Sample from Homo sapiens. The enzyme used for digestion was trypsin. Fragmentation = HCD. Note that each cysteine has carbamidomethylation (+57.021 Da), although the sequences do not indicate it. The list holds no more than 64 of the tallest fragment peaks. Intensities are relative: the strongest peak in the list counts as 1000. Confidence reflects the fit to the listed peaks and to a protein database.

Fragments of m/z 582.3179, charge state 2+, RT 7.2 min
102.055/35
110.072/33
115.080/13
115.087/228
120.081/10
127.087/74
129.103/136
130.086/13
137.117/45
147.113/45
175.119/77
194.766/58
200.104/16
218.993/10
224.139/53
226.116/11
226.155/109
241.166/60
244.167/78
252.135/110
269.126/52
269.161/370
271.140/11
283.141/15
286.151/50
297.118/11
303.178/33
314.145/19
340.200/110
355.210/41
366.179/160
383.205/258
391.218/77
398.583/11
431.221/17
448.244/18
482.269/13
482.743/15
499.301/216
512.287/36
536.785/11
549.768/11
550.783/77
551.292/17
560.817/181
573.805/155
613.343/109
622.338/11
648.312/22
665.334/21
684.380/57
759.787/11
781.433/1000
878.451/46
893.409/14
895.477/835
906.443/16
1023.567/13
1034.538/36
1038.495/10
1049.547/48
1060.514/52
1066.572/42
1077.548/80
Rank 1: (+43.01)-PKNPANPVQR (98%)
PTMs: carbamylation on the N-terminus | Calculated mass: 1162.6207 Da | Mass error: +0.5 ppm | Explained intensity: 70% | Cleavages seen: 8 of 9 | Measured neutral mass: 1162.621 Da
Matched peaks:
175.119 → y1
303.178 → y2
499.301 → y4
613.343 → y5
684.380 → y6
781.433 → y7
391.218 → y7++
895.477 → y8
448.244 → y8++
1023.567 → y9
512.287 → y9++
269.161 → b2
383.205 → b3
551.292 → b5
665.334 → b6
286.151 → y2-NH3
482.269 → y4-NH3
878.451 → y8-NH3
252.135 → b2-NH3
366.179 → b3-NH3
648.312 → b6-NH3
241.166 → a2
355.210 → a3
573.805 → parent-NH3++
283.141 → int. NPA
340.200 → int. KNP